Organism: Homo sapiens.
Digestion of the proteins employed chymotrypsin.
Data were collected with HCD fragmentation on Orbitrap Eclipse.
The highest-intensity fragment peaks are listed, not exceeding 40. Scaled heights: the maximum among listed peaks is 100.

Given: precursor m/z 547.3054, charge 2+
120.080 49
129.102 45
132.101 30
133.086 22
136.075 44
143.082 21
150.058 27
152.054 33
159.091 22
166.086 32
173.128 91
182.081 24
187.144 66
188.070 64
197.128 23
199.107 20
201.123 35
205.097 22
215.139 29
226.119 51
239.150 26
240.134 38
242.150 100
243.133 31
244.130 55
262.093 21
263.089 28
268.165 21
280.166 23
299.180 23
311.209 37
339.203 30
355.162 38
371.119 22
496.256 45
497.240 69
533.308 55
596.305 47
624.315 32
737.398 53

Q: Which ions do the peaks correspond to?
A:
- y1 +W, 205.097
- y3 +KY, 496.256
- y4 +Q, 624.315
- y5 +I, 737.398
- b2 +AA, 143.082
- b3 +T, 244.130
- b3-18, 226.119
- b4-18, 339.203
- int(IQKY), 533.308
- immonium Y, 136.075
- immonium W, 159.091

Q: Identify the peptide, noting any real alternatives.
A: AATIIQKYW (0.99)

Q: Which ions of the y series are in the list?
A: y1, y3, y4 and y5.